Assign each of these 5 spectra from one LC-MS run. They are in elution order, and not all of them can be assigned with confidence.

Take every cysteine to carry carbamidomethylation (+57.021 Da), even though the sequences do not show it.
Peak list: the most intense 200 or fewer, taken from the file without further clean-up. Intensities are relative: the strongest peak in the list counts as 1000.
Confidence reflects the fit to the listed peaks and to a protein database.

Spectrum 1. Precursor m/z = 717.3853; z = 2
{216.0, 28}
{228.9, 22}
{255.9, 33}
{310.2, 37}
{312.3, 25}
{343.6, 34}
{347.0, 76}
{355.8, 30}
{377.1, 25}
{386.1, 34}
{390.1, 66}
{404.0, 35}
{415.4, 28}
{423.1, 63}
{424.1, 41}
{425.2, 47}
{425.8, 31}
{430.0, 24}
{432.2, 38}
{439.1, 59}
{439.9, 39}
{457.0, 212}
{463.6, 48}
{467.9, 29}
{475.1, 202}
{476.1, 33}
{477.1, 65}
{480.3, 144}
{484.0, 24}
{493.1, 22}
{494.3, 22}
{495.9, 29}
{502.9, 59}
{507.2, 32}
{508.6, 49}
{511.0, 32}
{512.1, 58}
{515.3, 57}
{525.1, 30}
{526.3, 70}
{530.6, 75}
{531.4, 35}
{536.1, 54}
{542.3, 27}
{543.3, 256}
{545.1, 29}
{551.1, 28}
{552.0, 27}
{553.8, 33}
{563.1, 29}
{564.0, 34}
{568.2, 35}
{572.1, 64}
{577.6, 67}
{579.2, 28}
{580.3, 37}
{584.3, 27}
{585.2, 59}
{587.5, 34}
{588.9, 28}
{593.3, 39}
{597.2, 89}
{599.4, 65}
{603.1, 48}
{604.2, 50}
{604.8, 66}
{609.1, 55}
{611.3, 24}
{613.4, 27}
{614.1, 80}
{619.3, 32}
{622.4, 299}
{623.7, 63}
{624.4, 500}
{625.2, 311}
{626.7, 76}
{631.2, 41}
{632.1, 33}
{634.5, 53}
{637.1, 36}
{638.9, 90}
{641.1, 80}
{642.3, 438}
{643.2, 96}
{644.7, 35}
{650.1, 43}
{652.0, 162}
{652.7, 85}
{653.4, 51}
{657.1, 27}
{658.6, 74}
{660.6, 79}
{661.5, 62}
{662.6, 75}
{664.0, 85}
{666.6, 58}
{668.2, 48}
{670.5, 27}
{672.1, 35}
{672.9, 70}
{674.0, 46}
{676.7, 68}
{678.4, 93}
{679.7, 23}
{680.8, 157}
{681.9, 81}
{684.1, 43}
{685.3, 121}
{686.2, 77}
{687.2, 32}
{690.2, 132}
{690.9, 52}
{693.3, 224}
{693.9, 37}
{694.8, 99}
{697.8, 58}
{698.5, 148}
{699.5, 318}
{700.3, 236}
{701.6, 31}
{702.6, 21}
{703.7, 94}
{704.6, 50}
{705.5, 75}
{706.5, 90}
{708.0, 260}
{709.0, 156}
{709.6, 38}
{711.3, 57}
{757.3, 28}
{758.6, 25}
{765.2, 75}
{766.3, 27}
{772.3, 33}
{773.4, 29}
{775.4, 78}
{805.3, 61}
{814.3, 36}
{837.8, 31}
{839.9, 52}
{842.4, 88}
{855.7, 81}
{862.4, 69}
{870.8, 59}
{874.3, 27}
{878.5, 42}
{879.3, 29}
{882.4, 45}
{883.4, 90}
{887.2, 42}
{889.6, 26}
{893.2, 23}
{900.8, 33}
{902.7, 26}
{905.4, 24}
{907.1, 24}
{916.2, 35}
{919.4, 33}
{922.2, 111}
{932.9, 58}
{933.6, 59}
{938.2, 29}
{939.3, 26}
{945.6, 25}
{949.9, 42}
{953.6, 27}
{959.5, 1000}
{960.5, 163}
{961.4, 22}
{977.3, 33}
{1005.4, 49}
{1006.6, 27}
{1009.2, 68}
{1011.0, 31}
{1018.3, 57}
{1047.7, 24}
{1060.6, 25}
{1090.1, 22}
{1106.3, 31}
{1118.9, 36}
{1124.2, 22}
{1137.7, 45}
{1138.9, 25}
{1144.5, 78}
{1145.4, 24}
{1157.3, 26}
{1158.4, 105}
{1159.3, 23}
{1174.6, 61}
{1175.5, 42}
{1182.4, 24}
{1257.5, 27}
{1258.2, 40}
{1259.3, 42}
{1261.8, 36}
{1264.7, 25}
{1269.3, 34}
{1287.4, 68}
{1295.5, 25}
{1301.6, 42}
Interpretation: TASNTPPITGAIYK - 99%
Mods: none; Precursor mass error: -0.1 ppm; Matched intensity: 19%
Peaks accounted for:
457.0  b5-18
475.1  b5
476.1  b5 isotope
480.3  y9^2
572.1  b6
622.4  y12-18^2
652.0  y6 or b7-17
862.4  y8
883.4  b9
922.2  b10-18
959.5  y9
960.5  y9 isotope

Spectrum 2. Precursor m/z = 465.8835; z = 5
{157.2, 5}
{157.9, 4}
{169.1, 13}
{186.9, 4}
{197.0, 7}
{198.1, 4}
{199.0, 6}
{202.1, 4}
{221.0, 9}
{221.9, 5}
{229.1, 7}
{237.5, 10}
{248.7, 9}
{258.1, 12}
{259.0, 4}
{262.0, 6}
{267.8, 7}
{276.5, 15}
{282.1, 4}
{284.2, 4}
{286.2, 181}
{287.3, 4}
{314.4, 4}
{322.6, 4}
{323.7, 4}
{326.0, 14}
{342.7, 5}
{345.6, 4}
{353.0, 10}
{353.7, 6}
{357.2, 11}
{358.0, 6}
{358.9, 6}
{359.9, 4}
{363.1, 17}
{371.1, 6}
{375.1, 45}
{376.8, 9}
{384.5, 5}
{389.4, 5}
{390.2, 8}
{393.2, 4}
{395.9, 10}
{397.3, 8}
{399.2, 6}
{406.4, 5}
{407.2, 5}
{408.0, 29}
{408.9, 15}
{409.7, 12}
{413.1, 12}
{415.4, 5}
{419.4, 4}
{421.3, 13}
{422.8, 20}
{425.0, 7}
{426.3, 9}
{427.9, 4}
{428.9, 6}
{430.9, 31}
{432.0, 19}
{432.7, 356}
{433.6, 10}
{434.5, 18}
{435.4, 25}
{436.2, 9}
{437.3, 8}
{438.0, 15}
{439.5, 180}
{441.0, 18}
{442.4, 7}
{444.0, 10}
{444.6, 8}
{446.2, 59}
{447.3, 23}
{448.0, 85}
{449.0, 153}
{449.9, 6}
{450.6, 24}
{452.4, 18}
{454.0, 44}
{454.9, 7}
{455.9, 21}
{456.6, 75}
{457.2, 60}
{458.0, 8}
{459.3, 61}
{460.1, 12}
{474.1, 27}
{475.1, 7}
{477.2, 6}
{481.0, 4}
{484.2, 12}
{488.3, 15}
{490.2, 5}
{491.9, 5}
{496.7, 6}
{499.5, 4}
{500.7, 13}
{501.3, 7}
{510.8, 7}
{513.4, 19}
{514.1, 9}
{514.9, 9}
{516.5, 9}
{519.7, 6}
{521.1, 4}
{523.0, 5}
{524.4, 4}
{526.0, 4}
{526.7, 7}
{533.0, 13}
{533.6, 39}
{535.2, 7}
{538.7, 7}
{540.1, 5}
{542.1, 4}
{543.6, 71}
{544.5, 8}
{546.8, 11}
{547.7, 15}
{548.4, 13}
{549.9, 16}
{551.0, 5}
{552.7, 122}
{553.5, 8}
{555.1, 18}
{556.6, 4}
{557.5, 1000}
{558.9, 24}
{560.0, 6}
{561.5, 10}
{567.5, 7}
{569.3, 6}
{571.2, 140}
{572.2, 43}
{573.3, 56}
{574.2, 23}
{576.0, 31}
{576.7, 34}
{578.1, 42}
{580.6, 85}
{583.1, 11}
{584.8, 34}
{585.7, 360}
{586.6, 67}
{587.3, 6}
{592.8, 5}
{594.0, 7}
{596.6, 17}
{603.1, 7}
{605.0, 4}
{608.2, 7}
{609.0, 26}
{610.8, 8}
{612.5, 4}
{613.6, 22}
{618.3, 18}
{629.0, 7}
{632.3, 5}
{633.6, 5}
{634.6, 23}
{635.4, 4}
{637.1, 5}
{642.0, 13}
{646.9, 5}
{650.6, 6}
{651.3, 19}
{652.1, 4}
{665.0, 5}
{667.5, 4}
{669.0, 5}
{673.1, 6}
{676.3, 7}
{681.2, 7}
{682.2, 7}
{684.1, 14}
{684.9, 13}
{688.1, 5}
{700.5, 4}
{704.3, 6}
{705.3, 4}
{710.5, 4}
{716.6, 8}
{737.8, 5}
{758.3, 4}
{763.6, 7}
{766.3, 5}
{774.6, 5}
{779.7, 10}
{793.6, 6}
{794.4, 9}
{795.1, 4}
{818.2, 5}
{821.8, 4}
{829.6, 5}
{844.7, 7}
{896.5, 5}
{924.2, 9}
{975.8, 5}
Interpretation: VPEVPKKPVIEEKPAIPVVEK - 95%
Mods: none; Precursor mass error: +3.9 ppm; Matched intensity: 18%
Peaks accounted for:
286.2  y5^2
375.1  y3
457.2  y4-17
474.1  y4
475.1  y4 isotope
571.2  y5
572.2  y5 isotope
585.7  b16^3
609.0  b11^2

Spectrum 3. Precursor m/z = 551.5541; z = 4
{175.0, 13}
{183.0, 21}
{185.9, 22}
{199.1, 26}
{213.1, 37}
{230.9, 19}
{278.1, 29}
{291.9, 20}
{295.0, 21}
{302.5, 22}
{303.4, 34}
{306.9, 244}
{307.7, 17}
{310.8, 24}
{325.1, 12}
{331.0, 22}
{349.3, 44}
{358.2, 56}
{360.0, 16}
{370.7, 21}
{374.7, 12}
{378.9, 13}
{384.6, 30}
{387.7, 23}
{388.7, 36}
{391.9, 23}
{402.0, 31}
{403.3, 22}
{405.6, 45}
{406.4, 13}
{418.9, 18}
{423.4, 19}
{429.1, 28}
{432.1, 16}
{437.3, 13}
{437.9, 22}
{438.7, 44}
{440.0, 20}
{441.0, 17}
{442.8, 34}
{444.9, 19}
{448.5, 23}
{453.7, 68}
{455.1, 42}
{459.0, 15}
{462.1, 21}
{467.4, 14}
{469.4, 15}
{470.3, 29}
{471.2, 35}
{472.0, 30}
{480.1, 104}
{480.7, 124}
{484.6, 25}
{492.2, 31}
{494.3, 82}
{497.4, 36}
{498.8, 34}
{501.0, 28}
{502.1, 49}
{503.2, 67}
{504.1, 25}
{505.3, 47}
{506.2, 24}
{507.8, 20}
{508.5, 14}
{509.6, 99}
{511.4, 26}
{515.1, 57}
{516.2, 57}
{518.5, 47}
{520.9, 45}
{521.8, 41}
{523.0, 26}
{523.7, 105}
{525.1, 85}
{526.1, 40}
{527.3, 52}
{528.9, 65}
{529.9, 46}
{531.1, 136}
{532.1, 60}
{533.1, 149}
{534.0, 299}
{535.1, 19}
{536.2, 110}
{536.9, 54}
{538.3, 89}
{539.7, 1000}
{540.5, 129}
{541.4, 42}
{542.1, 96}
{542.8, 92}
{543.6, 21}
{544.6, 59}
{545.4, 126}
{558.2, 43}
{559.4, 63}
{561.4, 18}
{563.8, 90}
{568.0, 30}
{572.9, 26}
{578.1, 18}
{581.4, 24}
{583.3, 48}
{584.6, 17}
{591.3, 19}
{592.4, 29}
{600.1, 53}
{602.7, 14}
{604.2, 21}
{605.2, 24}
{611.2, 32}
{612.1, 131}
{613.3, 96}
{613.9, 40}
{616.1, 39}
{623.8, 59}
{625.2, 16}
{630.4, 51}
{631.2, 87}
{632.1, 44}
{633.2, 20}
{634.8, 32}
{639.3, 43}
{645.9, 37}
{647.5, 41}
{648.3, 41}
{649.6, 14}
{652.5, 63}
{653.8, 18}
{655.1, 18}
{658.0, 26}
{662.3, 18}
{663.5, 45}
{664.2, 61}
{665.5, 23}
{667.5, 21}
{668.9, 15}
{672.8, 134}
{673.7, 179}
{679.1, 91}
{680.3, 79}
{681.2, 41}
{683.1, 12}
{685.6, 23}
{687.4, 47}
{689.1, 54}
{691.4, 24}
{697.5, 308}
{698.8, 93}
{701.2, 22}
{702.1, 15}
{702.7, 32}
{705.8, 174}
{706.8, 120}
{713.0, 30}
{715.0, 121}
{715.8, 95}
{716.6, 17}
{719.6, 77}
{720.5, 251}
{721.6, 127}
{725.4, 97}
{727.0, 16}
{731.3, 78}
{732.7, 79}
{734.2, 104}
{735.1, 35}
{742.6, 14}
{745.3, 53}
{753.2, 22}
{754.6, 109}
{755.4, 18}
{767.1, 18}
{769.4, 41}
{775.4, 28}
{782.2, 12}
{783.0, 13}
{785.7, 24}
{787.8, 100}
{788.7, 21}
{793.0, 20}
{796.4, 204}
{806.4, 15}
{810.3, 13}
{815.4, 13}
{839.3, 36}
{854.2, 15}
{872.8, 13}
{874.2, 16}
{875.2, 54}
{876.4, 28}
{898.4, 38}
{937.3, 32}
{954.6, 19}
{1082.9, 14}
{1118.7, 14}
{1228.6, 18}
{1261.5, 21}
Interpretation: APPPVAYNPIHSPSYPLAAIK - 99%
Mods: none; Precursor mass error: +1.6 ppm; Matched intensity: 11%
Peaks accounted for:
306.9  y6^2
523.7  y10^2
679.1  y19^3
697.5  y13^2
715.0  b14^2
754.6  y14^2
775.4  y7
796.4  b15^2

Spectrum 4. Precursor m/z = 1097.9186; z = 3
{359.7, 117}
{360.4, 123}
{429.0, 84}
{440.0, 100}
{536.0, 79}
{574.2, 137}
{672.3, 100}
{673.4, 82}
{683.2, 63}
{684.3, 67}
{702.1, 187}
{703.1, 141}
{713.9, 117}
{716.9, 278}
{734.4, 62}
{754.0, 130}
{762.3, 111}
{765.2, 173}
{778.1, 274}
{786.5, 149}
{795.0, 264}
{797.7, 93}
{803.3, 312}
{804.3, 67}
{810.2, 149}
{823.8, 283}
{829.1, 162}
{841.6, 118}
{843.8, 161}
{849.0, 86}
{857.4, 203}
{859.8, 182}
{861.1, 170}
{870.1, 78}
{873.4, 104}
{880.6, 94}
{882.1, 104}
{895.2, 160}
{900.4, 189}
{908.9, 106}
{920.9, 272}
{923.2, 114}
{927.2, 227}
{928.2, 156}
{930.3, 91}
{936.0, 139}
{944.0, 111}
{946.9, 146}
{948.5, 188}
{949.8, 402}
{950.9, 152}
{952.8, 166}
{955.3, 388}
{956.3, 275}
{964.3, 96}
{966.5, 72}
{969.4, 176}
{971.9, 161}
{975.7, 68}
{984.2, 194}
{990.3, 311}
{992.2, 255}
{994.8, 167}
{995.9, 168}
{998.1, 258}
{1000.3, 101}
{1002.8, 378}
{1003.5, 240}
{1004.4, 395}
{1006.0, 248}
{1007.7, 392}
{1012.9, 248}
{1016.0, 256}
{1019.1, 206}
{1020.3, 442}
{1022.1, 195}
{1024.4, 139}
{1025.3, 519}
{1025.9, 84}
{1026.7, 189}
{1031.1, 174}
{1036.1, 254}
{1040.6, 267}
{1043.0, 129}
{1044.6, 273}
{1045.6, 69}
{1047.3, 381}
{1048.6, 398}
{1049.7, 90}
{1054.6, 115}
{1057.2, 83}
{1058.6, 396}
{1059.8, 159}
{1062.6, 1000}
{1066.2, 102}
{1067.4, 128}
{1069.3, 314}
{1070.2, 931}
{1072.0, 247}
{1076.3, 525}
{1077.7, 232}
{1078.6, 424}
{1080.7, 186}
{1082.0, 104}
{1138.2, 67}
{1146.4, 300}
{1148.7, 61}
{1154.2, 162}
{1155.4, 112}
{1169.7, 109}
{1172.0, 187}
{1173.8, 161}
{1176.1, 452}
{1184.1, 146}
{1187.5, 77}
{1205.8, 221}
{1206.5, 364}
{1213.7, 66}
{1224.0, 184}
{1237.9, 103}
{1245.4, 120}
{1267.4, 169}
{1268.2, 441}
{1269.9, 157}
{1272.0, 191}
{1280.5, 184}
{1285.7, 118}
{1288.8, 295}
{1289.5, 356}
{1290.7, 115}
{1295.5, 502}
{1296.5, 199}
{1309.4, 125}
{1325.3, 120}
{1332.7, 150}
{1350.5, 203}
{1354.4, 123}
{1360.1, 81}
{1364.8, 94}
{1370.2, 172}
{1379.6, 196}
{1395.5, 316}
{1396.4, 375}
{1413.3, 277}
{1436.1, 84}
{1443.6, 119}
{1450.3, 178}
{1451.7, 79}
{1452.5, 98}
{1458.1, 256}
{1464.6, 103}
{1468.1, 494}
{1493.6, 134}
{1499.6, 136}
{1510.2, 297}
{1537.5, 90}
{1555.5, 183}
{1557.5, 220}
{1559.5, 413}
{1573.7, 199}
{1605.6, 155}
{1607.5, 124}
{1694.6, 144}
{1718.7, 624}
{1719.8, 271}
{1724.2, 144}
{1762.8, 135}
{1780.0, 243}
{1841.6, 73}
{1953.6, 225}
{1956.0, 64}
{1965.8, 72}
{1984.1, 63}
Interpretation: VAEEVADGGVGGILQPLIPLESGSSLTQTLNAR - 90%
Mods: none; Precursor mass error: -0.6 ppm; Matched intensity: 8%
Peaks accounted for:
574.2  y5
684.3  y6-18
803.3  y7 or b17^2
966.5  b11-18
1003.5  y9
1245.4  b26^2
1289.5  y26^2
1295.5  b27^2
1395.5  b15
1559.5  b32^2
1573.7  y15

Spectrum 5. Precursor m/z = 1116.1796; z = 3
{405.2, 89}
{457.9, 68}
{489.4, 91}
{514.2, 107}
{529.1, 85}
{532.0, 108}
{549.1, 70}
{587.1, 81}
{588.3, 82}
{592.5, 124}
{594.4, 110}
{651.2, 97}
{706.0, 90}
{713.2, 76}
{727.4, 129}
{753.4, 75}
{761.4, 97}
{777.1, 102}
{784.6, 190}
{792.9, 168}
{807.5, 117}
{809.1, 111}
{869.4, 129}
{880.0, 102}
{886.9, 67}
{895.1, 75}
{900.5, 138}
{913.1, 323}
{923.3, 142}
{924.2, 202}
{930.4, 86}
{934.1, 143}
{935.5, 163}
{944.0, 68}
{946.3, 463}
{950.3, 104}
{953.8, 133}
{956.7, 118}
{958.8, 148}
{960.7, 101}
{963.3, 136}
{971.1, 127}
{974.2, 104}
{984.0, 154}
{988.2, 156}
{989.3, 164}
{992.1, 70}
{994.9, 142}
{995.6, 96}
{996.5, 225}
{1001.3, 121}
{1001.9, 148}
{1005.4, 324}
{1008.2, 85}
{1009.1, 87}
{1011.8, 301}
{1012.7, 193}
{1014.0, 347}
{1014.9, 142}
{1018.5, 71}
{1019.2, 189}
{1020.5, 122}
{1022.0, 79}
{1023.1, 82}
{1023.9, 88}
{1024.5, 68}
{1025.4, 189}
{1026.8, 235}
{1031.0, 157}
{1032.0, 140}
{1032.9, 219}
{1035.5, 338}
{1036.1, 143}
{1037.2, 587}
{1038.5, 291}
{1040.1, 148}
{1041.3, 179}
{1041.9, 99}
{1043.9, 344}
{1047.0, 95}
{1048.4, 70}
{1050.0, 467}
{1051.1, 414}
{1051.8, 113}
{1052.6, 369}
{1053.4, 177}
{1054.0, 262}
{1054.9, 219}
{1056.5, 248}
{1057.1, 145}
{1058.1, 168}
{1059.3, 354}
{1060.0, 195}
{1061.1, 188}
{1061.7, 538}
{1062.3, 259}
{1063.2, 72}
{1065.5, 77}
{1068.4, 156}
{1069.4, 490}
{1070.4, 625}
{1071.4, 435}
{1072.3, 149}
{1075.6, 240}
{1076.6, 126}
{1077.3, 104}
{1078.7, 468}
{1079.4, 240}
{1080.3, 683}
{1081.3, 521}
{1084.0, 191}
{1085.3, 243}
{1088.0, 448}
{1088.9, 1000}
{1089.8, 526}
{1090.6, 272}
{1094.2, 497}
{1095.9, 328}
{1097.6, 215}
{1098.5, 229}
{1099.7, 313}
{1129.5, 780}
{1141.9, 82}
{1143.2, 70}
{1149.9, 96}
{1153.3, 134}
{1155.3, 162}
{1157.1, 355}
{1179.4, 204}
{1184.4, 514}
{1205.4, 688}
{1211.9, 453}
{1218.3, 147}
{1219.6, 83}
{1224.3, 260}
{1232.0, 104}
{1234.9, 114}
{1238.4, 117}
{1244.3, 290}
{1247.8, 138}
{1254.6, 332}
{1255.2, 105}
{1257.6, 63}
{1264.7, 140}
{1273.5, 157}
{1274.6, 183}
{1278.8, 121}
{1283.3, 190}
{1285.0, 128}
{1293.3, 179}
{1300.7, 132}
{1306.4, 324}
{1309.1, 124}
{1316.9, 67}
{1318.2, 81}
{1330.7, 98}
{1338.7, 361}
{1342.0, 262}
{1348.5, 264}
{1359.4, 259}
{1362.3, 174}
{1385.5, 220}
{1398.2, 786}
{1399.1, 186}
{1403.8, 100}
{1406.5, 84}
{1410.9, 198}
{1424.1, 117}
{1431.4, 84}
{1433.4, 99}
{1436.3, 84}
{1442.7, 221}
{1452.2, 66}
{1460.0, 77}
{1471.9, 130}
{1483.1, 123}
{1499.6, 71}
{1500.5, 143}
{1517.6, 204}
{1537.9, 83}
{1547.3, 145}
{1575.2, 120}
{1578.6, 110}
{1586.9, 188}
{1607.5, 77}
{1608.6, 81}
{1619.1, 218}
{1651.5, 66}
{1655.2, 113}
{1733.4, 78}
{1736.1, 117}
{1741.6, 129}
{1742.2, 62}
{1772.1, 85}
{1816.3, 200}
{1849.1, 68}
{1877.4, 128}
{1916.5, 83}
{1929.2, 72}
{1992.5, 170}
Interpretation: EELDAIIEEVDEDGSGTIDFEEFLVMM[Oxidation]VR - 30%; else EELDAIIEEVDEDGSGTIDFEEFLVM[Oxidation]MVR - 25%
The fragments leave the site open.
Peaks accounted for for the first candidate:
651.2  y5
924.2  y16^2
1024.5  b9-18
1153.3  y20^2
1338.7  y23^2
1385.5  b12
1398.2  b25^2
1586.9  b28^2

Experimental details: Protein digestion was performed with trypsin. Fragmentation type: CID. Fragments were measured at unit resolution, so match them within 0.5 m/z.